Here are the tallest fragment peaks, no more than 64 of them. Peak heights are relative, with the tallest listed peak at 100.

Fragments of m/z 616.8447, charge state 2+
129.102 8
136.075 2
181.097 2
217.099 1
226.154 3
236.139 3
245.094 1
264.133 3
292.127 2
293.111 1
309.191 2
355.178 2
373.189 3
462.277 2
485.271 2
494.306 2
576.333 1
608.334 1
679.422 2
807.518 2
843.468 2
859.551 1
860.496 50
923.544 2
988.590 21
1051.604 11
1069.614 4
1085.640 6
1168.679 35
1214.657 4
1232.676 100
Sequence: M[Oxidation]PKPVRVVQY 99%
Mods: oxidation on M1
Precursor mass error: +0.1 ppm
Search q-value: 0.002
Precursor neutral mass: 1231.675 Da
Residues the ladder does not order: P4-V8
What each peak is: 860.496 = y7, 988.590 = y8, 1085.640 = y9, 245.094 = b2, 373.189 = b3, 923.544 = b8, 462.277 = b8^2+, 1051.604 = b9, 292.127 = y2-H2O, 293.111 = y2-NH3, 843.468 = y7-NH3, 181.097 = b2-CH4SO, 309.191 = b3-CH4SO, 355.178 = b3-H2O, 859.551 = b8-CH4SO, 217.099 = a2, 608.334 = prec-NH3^2+, 1232.676 = prec, 679.422 = int. PVRVVQ, 136.075 = Y immonium

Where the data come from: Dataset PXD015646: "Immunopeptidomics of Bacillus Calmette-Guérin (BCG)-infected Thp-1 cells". The study looks for mycobacterial peptides presented by HLA molecules on THP-1 macrophages infected with BCG, to find new tuberculosis vaccine antigens. HLA class I (W6/32) peptides were eluted from infected cells under several conditions (live or heat-killed BCG, with or without IFN-gamma plus anti-IL10, harvested at 1 or 7 days). Each sample was split into two HPLC fraction pools. A protease was not used on the sample before the peptides were measured. Data acquired on Orbitrap Fusion Lumos.